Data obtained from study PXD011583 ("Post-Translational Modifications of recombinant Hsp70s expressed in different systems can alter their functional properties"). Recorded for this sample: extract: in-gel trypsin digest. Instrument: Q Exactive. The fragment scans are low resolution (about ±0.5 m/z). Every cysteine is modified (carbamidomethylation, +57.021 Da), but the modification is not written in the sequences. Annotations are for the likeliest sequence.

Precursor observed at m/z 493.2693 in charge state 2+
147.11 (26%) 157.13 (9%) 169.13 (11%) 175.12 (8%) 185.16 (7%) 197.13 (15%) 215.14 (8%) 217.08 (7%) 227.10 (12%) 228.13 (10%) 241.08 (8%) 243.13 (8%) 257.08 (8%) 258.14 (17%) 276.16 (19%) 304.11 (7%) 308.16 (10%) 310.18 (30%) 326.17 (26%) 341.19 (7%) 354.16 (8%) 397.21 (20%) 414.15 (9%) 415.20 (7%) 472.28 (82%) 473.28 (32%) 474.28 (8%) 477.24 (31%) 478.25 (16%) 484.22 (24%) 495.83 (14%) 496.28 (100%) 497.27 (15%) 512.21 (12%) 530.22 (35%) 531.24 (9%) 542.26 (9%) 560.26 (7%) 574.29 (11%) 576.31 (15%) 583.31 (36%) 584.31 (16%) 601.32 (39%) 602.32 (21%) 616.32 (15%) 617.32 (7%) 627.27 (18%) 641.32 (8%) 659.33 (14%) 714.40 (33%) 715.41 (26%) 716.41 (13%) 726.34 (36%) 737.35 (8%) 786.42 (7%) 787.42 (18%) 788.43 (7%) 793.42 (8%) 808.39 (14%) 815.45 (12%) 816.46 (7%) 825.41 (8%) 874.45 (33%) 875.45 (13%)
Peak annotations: {"y1 +R": 175.12, "y6": 714.40, "b2 +AL": 185.16, "b5 +SAQ(deam)": 472.28, "b6 +Q(deam)": 601.32, "b6-H2O": 583.31, "b8-H2O": 793.42, "a2 or y1-H2O": 157.13, "prec-H2O²⁺": 484.22, "b5 M+1": 473.28, "b6 M+1": 602.32}
Putative peptide: ALSAQ(deam)Q(deam)IPR
Reliability: strong, 95%
Molecular formula: C42H72N12O15; Precursor error: +0.0 ppm; Intensity explained: 26%; Neutral mass: 984.524 Da; Order taken from the database: A1-L2, A4-Q5, I7-P8